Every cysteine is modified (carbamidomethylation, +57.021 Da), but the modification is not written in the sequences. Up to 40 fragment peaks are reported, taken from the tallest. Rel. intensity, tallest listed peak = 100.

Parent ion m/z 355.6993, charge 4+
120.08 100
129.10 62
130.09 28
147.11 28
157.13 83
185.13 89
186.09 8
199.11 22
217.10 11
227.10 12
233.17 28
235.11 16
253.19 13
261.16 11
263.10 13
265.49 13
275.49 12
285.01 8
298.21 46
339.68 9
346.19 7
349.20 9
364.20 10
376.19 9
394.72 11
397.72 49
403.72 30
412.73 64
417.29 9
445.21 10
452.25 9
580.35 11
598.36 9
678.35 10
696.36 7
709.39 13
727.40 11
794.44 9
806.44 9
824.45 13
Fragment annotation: nothing assigned
Match: no reliable match

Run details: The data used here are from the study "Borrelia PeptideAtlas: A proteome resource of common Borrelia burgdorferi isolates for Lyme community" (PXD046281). Organism(s): Borreliella burgdorferi. Sample details: run type: fraction series; strain: B31-5A4; extract: total proteome, high pH reversed-phase fractionation; fraction: fraction 10.